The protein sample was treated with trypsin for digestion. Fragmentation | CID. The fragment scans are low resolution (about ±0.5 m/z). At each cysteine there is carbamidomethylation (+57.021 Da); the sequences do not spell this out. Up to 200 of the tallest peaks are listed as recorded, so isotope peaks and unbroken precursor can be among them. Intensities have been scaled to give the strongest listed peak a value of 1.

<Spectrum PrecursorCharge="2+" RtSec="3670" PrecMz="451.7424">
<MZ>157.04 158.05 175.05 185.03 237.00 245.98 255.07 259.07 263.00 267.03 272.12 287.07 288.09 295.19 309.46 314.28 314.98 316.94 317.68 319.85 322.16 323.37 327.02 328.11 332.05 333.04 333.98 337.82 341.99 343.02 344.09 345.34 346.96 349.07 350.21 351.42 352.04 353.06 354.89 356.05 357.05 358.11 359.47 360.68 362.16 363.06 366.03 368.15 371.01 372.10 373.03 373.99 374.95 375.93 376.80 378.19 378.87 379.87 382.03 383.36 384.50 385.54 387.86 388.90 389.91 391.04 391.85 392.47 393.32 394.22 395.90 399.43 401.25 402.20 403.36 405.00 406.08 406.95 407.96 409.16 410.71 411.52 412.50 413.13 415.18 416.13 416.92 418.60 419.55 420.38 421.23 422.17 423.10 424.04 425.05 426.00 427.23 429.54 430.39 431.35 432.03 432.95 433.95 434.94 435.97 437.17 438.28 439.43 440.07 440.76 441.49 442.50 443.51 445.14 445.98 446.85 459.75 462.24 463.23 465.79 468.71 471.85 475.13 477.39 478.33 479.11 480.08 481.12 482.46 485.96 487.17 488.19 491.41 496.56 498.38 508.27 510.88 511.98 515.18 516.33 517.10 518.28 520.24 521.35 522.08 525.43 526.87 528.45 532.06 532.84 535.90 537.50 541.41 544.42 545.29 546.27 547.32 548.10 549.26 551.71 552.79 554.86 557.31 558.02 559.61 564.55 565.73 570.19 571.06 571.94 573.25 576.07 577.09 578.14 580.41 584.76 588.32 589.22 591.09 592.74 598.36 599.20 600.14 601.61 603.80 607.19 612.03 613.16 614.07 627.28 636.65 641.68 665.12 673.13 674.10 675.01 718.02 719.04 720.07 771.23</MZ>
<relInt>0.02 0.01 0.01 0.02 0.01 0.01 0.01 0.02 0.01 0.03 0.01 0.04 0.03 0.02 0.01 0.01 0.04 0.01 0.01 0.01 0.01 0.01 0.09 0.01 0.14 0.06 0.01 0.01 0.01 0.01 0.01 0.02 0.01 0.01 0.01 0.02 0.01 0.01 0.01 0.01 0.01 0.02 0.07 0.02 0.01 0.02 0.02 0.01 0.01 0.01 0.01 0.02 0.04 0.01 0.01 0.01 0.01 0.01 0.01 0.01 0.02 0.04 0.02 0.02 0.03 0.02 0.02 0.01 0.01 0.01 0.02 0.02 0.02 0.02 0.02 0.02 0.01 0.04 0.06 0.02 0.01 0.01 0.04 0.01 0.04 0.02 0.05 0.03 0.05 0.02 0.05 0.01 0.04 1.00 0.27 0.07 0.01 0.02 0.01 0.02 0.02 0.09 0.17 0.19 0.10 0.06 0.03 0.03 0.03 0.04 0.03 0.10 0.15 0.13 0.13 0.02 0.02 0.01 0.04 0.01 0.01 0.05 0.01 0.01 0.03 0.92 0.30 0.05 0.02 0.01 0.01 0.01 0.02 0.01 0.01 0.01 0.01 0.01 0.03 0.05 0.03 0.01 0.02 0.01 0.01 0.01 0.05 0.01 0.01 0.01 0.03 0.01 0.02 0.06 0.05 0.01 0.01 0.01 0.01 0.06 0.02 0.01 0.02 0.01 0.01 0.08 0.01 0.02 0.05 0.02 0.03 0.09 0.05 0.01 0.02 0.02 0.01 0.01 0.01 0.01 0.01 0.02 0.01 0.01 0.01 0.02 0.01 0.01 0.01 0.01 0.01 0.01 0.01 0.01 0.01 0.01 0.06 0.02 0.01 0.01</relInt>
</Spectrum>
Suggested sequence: AIFFPPPN
P(correct): 0.80
Precursor neutral mass: 901.470 Da
Fragment ions: 185.03 [b2], 327.02 [y3], 332.05 [b3], 424.04 [y4], 425.05 [y4 M+1], 442.50 [p-H2O 2+], 479.11 [b4], 480.08 [b4 M+1], 571.06 [y5], 571.94 [y5 M+1], 576.07 [b5], 577.09 [b5 M+1]